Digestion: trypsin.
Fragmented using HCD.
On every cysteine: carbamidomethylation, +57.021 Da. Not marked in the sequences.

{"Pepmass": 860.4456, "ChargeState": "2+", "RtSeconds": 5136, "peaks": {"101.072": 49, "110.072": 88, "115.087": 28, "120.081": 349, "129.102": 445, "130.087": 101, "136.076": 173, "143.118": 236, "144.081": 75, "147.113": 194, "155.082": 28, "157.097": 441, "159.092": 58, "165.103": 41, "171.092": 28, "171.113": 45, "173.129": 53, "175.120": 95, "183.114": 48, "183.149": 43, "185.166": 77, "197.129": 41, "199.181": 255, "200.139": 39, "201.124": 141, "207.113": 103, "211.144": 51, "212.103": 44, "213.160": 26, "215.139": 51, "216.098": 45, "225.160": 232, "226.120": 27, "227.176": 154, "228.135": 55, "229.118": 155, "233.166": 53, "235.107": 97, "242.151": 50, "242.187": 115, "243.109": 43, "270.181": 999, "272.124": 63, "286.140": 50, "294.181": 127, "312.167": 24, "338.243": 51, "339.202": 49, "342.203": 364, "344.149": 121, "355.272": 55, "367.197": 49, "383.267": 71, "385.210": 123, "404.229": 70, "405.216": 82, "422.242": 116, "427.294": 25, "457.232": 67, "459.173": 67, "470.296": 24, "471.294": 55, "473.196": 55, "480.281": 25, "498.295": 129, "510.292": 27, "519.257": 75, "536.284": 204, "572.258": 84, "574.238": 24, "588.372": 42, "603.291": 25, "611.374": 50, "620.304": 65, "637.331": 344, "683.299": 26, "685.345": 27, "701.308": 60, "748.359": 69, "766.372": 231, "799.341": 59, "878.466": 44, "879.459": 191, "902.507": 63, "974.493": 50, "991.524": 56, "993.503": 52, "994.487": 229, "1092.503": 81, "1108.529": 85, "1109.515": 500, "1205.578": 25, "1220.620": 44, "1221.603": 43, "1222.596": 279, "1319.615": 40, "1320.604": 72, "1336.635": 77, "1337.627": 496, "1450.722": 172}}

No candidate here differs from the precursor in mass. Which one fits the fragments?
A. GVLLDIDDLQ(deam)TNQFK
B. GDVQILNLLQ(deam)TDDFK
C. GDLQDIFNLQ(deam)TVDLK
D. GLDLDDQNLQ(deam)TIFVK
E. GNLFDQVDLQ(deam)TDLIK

A, which is GVLLDIDDLQ(deam)TNQFK.

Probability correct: 99%
Ions assigned:
imm. Q: 101.072
imm. F: 120.081
a2: 129.102
y1-17: 130.087
y1: 147.113
b2: 157.097
VL-28 internal: 185.166
LL-28 internal: 199.181
LD-28 internal: 201.124
VL internal: 213.160
TN internal: 216.098
LL internal: 227.176
LD internal: 229.118
a3: 242.187
NQ internal: 243.109
b3: 270.181
y2: 294.181
LLD internal: 342.203
DID internal: 344.149
a4: 355.272
b4: 383.267
y3-18: 404.229
y3-17: 405.216
y3: 422.242
LDID internal: 457.232
DIDD internal: 459.173
a5: 470.296
Q(deam)TNQ internal: 473.196
b5-18: 480.281
b5: 498.295
y4-17: 519.257
y4: 536.284
y10-17^2+: 603.291
b6: 611.374
y5-17: 620.304
y5: 637.331
y6-18: 748.359
y6: 766.372
y7: 879.459
y8: 994.487
y9: 1109.515
y10-17: 1205.578
y10: 1222.596
y11-18: 1319.615
y11-17: 1320.604
y11: 1337.627
y12: 1450.722